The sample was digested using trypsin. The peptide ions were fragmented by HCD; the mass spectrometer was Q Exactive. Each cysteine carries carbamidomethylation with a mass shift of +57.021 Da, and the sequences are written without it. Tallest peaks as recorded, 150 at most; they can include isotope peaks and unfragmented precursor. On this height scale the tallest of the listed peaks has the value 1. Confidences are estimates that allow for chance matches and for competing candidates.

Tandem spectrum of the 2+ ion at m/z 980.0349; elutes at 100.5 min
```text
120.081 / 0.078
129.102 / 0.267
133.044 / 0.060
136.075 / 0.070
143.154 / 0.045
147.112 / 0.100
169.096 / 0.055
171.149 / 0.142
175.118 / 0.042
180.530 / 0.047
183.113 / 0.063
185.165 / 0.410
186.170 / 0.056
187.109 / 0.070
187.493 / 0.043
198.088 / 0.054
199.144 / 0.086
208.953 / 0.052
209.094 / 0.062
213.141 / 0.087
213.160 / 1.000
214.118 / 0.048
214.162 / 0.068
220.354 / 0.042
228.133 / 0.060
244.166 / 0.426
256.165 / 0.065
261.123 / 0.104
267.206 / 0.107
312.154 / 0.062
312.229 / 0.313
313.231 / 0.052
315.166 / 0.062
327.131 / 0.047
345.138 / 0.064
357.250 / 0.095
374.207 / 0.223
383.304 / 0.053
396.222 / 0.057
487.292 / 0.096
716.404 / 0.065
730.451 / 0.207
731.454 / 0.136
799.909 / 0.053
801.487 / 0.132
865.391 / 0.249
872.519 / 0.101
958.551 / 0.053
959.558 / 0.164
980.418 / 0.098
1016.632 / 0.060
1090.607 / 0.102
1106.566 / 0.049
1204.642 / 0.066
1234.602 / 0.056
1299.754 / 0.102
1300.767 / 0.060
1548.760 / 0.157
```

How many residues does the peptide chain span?
19 residues in total.

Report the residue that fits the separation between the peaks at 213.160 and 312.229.
The residue matching the gap of 99.069 is valine (V), residue mass 99.068.

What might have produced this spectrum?
IVVVGGTENMSAAPYLLPK (99%)

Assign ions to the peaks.
129.102: y(1)-H2O, 136.075: immonium Y, 147.112: y(1), 169.096: int(AP), 171.149: int(VV-CO), 185.165: a(2), 186.170: a(2) isotope, 199.144: int(VV), 213.160: b(2), 214.118: int(VGG), 214.162: b(2) isotope, 244.166: y(2), 256.165: int(VVG), 261.123: int(PY), 312.229: b(3), 313.231: b(3) isotope, 315.166: int(VGGT), 327.131: int(TEN-H2O), 345.138: int(TEN), 357.250: y(3), 374.207: int(PYL), 487.292: int(PYLL), 730.451: y(6), 731.454: y(6) isotope, 801.487: y(7), 872.519: y(8), 959.558: y(9), 1090.607: y(10), 1204.642: y(11)

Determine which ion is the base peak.
Identity of m/z 213.160: b(2) - the first 2 residues (IV), charge 1+.

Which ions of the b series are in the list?
b2 and b3.

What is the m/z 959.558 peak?
The peak at m/z 959.558 belongs to y(9), i.e. the last 9 residues (SAAPYLLPK), charge 1+.